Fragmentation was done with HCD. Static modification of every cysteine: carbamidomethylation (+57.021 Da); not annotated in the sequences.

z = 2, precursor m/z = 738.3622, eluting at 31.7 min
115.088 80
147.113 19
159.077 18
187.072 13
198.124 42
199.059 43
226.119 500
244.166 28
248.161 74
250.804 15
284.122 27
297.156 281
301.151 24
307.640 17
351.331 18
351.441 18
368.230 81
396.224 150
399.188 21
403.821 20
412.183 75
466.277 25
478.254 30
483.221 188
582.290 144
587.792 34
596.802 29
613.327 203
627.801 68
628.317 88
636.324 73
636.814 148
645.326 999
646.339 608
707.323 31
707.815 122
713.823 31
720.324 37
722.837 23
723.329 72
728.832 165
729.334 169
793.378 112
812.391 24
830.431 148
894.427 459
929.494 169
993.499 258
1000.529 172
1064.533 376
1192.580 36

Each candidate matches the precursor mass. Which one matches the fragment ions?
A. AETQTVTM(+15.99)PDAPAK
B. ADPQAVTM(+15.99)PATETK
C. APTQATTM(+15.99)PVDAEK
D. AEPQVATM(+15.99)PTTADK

The answer is B. Matched b and y ions by option: 2 for A, 16 for B, 1 for C and 1 for D.

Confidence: 99%
Matched peaks:
147.11 y1
159.08 a2
187.07 b2
198.12 internal PQ-CO
226.12 internal PQ
248.16 y2
284.12 b3
297.16 internal PQA
396.22 internal PQAV
399.19 internal PATE
412.18 b4
478.25 y4
483.22 b5
582.29 b6
587.79 y11-H2O²⁺
596.80 y11²⁺
613.33 y12-CH4SO²⁺
636.32 y12-H2O²⁺
636.81 y12-NH3²⁺
645.33 y12²⁺
646.34 y6
793.38 y7
830.43 y8-CH4SO
894.43 y8
929.49 y9-CH4SO
993.50 y9
1000.53 y10-CH4SO
1064.53 y10
1192.58 y11